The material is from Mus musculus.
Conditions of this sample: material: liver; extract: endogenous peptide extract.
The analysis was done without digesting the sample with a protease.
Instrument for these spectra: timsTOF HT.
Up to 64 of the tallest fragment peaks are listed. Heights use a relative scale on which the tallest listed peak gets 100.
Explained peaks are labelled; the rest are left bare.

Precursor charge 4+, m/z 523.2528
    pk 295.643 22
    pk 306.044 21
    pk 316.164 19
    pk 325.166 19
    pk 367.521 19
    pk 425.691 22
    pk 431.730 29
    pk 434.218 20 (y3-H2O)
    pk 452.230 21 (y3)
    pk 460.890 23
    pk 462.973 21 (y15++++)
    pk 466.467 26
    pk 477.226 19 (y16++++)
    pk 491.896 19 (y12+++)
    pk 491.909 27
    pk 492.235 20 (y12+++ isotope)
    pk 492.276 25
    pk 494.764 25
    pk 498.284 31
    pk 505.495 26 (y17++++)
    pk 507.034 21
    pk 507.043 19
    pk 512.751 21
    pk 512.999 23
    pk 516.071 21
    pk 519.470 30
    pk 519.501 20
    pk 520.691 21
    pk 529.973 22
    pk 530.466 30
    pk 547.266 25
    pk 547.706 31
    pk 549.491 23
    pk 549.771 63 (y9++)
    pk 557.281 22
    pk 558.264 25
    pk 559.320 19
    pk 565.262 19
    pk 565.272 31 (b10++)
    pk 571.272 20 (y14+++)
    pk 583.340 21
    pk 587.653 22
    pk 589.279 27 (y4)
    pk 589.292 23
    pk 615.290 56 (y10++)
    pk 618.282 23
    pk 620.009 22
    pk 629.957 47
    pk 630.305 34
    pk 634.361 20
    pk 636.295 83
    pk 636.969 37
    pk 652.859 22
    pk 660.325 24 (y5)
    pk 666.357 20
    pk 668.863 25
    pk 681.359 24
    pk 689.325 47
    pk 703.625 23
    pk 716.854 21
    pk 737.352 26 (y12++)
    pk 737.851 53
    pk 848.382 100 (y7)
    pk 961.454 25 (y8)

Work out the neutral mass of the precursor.
2088.982 Da, found by subtracting 1.00728 from the m/z and multiplying the difference by 4.

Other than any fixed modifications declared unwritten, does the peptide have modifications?
No modification to report.

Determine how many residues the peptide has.
Its length is 18 residues.

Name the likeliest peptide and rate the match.
ALGHHTPFMHLGMAHNYR
Confidence: 99%